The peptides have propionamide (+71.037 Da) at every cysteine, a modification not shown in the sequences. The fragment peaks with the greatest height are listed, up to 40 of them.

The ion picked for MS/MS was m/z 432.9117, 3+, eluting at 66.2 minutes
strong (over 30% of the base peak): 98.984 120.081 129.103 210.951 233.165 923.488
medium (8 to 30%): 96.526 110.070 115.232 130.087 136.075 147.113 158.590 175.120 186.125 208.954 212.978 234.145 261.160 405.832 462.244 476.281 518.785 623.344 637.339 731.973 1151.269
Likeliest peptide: LFIDGKFIESK
Estimated probability: 0.99
PTMs: none
Cleavages seen: 6 of 10
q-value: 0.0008
Measured neutral mass: 1295.713 Da
Residues the ladder does not order: L1-F2, D4-K6, I8-E9
Ions assigned:
ion	m/z
F immonium	120.08
y(1)-H2O	129.10
y(1)-NH3	130.09
y(1)	147.11
int GK	186.13
a(2)	233.17
y(2)	234.15
b(2)	261.16
y(8)²⁺	462.24
y(4)	476.28
y(9)²⁺	518.79
y(5)	623.34
y(8)	923.49

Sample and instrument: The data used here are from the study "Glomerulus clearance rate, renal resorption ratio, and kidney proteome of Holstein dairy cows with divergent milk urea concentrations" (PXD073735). The sample originates from Bos taurus. Proteolysis: trypsin. Tandem mass spectra were obtained on Q Exactive HF.